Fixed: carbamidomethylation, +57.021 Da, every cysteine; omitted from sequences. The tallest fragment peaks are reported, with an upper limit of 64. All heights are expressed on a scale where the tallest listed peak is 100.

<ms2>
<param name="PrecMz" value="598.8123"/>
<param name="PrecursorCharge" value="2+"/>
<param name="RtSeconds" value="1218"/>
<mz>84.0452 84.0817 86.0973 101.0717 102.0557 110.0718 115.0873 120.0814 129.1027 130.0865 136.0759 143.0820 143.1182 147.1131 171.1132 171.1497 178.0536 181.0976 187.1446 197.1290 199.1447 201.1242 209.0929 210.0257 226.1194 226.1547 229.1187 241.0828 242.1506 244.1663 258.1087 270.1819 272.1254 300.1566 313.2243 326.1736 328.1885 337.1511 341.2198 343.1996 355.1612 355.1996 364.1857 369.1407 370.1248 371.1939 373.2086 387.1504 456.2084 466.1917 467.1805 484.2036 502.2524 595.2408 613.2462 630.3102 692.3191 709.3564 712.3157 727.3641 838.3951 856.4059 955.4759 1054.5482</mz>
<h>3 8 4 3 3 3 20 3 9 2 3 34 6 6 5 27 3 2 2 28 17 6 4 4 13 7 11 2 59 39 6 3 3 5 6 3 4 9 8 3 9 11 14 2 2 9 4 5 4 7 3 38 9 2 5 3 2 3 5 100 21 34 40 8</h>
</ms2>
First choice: AAVVEPQEEPK 0.99
Molecular formula: C52H85N13O19 | Backbone bonds with an ion: 9 of 10 | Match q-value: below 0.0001
Labelled peaks:
84.0452  imm. E-H2O
84.0817  imm. K-NH3
101.0717  imm. Q
102.0557  imm. E
115.0873  a2
129.1027  y1-H2O
130.0865  y1-NH3
143.0820  b2
143.1182  int. AV-CO
147.1131  y1
171.1132  int. AV
171.1497  int. VV-CO
199.1447  int. VV
201.1242  int. VE-CO
226.1194  int. PQ
226.1547  y2-H2O
229.1187  int. VE
242.1506  b3
244.1663  y2
258.1087  int. QE
270.1819  int. AVV
313.2243  a4
326.1736  int. VEP
328.1885  int. VVE
337.1511  int. EPQ-H2O
341.2198  b4
355.1612  int. EPQ
355.1996  y3-H2O
364.1857  y6++
369.1407  int. QEE-H2O
373.2086  y3
387.1504  int. QEE
484.2036  int. EPQE
502.2524  y4
630.3102  y5
709.3564  y6-H2O
727.3641  y6
838.3951  y7-H2O
856.4059  y7
955.4759  y8
1054.5482  y9

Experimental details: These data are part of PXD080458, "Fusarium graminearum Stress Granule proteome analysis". Sample source (organism): Fusarium graminearum. Conditions of this sample: extract: stress granule-enriched fraction. Digested with trypsin. Analysis was carried out on Q Exactive.